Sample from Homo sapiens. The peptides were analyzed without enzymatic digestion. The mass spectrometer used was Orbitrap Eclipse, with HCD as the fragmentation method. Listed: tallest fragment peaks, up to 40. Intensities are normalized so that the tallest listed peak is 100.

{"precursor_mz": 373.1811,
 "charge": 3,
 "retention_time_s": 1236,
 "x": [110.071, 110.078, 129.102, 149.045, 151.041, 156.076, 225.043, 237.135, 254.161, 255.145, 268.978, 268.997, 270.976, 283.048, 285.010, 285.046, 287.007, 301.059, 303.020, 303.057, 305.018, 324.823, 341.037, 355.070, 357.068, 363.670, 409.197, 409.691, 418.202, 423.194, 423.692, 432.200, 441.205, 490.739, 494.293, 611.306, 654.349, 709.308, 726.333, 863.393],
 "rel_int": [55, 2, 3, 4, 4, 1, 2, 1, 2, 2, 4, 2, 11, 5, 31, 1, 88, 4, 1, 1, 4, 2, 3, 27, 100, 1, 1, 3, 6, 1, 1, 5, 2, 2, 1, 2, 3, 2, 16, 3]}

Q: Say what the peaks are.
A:
imm. H	110.071
b6	726.333
b7^2	432.200
b7	863.393
y2	255.145
b5	611.306
b2	254.161
b6-NH3	709.308
b7-H2O^2 isotope	423.692
b7-H2O^2	423.194
b6^2	363.670
b2-NH3	237.135
y1	156.076

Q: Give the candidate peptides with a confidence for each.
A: PRGWNDHVH
Posterior probability: 99%
Other candidates: n/a

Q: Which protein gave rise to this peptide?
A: Kelch domain-containing protein 2 (KLHDC2, Q9Y2U9), residues 188 to 196.

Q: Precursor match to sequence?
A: Computed m/z 373.1811, giving +0.1 ppm error.